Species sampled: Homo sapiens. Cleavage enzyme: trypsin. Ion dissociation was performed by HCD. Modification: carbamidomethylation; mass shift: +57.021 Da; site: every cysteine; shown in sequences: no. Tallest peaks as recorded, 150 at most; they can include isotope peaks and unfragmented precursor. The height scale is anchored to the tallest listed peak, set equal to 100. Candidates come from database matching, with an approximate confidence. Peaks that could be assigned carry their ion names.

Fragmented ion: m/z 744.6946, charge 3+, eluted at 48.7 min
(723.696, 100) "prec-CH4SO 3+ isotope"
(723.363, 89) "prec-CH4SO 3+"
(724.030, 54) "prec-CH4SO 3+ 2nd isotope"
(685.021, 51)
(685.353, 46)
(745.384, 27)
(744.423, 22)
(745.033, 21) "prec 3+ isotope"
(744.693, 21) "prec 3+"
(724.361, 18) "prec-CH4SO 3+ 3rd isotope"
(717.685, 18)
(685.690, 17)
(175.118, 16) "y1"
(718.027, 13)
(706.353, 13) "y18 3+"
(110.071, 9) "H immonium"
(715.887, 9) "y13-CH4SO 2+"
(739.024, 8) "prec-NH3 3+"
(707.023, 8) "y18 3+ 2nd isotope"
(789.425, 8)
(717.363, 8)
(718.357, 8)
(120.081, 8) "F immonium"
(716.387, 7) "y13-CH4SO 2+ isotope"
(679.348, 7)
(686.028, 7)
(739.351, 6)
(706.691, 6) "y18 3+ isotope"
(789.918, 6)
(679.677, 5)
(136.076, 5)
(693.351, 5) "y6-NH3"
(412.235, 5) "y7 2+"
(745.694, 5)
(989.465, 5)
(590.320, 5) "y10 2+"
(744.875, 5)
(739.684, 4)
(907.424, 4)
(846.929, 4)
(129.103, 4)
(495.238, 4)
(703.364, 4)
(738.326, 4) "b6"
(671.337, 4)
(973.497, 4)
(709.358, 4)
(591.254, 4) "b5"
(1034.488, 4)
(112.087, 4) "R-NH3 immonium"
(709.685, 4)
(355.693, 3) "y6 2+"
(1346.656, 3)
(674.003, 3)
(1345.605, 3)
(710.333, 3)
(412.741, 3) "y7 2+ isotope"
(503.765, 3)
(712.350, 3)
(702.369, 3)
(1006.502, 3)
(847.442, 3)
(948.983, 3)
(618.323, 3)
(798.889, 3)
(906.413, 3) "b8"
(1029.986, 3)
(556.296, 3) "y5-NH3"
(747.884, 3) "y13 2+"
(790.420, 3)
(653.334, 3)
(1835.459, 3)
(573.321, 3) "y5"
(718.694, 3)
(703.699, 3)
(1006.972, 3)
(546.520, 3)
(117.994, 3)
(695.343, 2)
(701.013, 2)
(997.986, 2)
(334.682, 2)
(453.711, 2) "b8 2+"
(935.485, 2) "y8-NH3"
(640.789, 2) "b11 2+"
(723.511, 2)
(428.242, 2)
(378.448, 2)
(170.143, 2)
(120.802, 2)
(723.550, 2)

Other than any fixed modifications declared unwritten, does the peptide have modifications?
Affirmative: oxidation on M9.

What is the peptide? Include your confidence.
DGFRDFPAM[Oxidation]VQELHQGGRR (near certain)